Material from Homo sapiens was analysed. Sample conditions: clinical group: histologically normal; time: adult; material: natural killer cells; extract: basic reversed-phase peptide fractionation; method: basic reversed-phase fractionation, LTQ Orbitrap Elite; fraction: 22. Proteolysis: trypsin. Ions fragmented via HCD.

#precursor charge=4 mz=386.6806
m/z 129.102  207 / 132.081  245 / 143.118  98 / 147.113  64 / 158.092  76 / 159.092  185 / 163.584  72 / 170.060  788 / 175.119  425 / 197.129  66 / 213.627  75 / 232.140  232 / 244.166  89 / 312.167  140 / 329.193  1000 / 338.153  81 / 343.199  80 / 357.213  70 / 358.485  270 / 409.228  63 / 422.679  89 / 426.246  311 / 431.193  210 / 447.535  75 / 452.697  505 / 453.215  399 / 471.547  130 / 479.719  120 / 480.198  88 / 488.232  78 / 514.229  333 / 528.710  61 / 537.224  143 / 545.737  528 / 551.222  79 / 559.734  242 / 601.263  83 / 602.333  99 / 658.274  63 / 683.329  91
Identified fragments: 175.119 = y1, 232.140 = y2, 329.193 = y3, 426.246 = y4, 213.627 = y4^2+, 683.329 = y6, 601.263 = y10^2+, 453.215 = y11^3+, 431.193 = b6^2+, 479.719 = b7^2+, 559.734 = b8^2+, 158.092 = y1-17, 312.167 = y3-17, 163.584 = b2-17^2+, 422.679 = b6-17^2+, 551.222 = b8-17^2+, 159.092 = imm(W)
Ranked matches: {"WRDC(+57.02)SRPC(+57.02)PPGR": 0.99}
Elemental formula: C63H98N24O18S2; Theoretical neutral mass: 1542.6932 Da; Mass error: +0.0 ppm; Source protein: Perforin-1 (PRF1, P14222); Organism: Homo sapiens; Precursor neutral mass: 1542.693 Da